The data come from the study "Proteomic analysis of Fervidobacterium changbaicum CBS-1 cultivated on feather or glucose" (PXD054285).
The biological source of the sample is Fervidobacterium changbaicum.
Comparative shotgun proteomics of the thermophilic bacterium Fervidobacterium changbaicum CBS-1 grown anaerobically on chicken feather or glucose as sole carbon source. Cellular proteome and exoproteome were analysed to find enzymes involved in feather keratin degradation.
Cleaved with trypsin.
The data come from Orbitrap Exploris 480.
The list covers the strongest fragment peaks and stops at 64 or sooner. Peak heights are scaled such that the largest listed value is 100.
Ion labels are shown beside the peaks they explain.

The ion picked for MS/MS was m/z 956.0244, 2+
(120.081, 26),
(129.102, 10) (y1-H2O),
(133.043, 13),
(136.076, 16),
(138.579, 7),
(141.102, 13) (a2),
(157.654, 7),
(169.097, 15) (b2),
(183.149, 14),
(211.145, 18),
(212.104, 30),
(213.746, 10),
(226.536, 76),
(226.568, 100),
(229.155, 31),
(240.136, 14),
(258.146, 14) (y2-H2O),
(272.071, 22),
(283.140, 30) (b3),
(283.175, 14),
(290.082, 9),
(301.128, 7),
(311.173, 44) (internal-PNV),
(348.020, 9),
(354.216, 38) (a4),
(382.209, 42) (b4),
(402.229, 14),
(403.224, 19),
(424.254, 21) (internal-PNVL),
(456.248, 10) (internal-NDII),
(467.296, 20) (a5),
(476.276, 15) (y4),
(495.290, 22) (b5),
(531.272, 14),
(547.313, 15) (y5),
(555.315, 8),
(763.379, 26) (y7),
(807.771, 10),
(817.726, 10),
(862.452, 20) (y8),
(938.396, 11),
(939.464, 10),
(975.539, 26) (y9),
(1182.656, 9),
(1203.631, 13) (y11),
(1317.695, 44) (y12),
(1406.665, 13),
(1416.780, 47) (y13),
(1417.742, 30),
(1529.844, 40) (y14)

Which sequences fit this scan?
{"APNVLVNDIIVSEATVEK": "confident"}

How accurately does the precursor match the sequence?
Calculation gives m/z 956.0253, hence an error of -0.9 ppm.

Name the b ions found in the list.
b2, b3, b4 and b5.

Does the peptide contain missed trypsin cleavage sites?
The peptide contains none.

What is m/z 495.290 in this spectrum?
m/z 495.290 is identified as b5, representing the first 5 residues (APNVL), charge 1+.